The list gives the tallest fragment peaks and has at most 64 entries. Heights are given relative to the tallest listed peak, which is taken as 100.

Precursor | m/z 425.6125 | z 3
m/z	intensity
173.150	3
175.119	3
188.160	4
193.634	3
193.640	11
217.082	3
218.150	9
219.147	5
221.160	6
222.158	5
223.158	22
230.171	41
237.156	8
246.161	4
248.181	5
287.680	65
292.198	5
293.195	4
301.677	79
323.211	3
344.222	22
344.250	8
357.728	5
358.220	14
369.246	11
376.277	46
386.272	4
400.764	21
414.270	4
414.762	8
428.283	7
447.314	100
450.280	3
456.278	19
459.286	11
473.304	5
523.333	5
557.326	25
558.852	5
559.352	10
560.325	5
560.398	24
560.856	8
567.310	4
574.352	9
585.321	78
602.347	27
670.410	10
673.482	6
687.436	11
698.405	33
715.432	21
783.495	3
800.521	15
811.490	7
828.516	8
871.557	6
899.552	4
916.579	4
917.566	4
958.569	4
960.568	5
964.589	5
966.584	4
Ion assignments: 376.277 = y1 | 447.314 = y2 | 560.398 = y3 | 673.482 = y4 | 386.272 = b1 | 193.640 = b1(2+) | 473.304 = b2 | 237.156 = b2(2+) | 602.347 = b3 | 301.677 = b3(2+) | 715.432 = b4 | 358.220 = b4(2+) | 828.516 = b5 | 414.762 = b5(2+) | 899.552 = b6 | 450.280 = b6(2+) | 456.278 = b2-17 | 585.321 = b3-17 | 698.405 = b4-17 | 811.490 = b5-17 | 574.352 = a3 | 687.436 = a4 | 800.521 = a5 | 871.557 = a6 | 217.082 = internal-SE | 230.171 = whole tag
Best candidate: [+229.1629]-RSELIAK[+229.1629]
Match probability: 99%
PTMs: a TMT 6/10/11-plex tag on the N-terminus and a TMT 6/10/11-plex tag on K7
Monoisotopic mass: 1273.8124 Da
Precursor mass error: +2.6 ppm
Share of listed intensity explained: 64%
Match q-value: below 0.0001
Observed mass: 1273.816 Da
Residues the ladder does not order: none

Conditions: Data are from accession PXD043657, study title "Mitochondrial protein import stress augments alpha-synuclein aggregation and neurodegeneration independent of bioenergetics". Sample species: Mus musculus. Sample details: material: spinal cord, Triton X-100 insoluble fraction; extract: 0.5% Triton X-100 insoluble fraction. Proteins were digested with trypsin. Which instrument? Orbitrap Fusion Lumos.